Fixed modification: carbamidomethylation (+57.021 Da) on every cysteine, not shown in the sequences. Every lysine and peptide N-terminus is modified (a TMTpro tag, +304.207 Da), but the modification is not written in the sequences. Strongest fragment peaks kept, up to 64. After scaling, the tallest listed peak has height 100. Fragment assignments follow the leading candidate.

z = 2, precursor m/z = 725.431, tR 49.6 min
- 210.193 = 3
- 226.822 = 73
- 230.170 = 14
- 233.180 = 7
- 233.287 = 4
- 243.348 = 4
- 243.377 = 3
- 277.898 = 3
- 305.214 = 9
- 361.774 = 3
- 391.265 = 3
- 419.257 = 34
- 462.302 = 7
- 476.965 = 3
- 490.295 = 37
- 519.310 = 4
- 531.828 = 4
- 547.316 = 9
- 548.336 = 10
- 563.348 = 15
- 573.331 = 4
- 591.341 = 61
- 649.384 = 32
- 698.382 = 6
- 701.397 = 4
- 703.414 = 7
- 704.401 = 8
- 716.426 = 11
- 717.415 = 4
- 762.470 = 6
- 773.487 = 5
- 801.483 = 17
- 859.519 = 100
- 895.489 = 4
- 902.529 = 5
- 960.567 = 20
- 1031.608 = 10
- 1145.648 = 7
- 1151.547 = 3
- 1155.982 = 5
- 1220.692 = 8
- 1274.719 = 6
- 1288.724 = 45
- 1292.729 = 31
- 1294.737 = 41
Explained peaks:
548.34  y2
649.38  y3
762.47  y4
859.52  y5
960.57  y6
1031.61  y7
419.26  b1
490.30  b2
591.34  b3
801.48  b5
902.53  b6
573.33  b3-H2O
391.27  a1
462.30  a2
563.35  a3
773.49  a5
716.43  precursor-H2O^2
305.21  cleaved tag
Best candidate: NATPITN[-17.0265]K [0.90]
Modifications: ammonia loss on N7
Chemical formula: C52[13C]14H110N12[15N]4O19
Matched intensity: 55%
Cleavages seen: 6 of 7
Measured neutral mass: 1448.847 Da
Stretches of unproven order: N7-K8

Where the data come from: Protein digestion was performed with trypsin. Data were collected on Orbitrap Fusion Lumos.